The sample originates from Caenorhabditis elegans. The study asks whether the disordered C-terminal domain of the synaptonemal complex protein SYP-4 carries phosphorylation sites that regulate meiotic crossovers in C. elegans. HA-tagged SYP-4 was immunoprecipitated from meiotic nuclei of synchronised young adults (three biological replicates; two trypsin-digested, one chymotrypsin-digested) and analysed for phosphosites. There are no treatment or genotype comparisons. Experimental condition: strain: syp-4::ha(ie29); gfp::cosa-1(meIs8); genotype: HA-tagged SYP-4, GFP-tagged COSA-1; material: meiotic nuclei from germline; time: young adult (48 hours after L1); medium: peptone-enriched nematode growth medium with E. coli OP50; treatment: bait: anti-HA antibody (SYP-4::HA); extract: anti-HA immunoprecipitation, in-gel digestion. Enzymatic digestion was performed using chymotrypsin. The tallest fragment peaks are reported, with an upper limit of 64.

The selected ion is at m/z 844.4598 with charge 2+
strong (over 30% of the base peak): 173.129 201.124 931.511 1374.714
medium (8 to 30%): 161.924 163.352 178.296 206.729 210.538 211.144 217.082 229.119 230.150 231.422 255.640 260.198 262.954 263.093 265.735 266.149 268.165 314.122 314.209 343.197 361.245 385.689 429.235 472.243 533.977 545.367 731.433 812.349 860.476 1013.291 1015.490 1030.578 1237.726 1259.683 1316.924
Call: SLLDTQVAEGELATKL [very high, 99%]
Formula: C73H126N18O27
Theoretical neutral mass: 1686.9040 Da
Matched intensity: 62%
Cleavages seen: 10 of 15
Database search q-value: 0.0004
From protein: peptide-methionine (S)-S-oxide reductase (msra-1, O02089)
Position in protein: 147-162
Marked peaks: y2 260.198 | y3 361.245 | y5 545.367 | y7 731.433 | y8 860.476 | y9 931.511 | y10 1030.578 | y12 1259.683 | y13 1374.714 | b2 201.124 | b3 314.209 | b4 429.235 | a2 173.129 | internal DT 217.082 | internal LD 229.119 | internal TK 230.150